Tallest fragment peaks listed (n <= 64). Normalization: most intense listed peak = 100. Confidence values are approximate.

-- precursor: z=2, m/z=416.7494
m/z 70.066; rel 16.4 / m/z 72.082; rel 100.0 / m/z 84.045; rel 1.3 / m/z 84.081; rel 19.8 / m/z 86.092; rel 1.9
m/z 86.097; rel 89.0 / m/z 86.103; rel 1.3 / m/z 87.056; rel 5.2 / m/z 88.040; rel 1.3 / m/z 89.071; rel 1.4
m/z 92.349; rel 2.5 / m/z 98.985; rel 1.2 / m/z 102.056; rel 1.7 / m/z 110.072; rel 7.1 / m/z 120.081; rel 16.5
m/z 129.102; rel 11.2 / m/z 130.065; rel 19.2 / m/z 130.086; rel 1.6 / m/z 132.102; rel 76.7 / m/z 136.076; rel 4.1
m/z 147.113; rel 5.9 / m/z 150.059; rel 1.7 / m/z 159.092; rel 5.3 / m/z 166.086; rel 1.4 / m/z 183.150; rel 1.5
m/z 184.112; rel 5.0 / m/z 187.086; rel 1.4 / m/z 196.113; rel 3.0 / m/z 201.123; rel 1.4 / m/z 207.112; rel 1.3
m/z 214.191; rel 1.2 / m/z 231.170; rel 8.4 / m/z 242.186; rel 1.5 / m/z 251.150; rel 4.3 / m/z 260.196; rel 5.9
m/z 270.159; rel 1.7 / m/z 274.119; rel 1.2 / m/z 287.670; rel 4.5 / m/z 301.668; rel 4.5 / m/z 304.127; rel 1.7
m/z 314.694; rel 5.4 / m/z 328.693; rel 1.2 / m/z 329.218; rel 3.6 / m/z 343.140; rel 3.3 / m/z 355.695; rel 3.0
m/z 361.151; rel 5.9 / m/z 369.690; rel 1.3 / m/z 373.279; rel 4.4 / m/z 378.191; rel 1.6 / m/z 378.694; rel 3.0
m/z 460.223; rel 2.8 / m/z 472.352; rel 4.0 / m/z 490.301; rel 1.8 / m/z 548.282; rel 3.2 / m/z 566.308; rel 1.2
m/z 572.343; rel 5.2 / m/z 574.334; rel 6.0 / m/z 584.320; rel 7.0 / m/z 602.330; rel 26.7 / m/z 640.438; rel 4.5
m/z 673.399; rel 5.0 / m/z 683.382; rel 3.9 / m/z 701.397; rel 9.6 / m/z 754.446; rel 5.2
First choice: KLSSWVL - fair
Precursor neutral mass: 831.484 Da
Fragment matches: 72.082 = immonium V; 84.081 = immonium K-NH3; 86.097 = immonium L/I; 132.102 = y1; 159.092 = immonium W; 201.123 = int(LS); 214.191 = a2; 231.170 = y2; 242.186 = b2; 274.119 = int(SW); 301.668 = b5^2+; 329.218 = b3; 343.140 = int(SSW-H2O); 361.151 = int(SSW); 574.334 = a5; 584.320 = b5-H2O; 602.330 = b5; 673.399 = a6; 683.382 = b6-H2O; 701.397 = b6

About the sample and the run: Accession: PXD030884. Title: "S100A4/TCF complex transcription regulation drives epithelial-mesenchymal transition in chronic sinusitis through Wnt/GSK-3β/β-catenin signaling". The sample was obtained from Homo sapiens. Recorded for this sample: material: nasal mucosa tissue; clinical group: chronic rhinosinusitis. Proteins were proteolysed with trypsin. Acquisition: HCD on Q Exactive HF.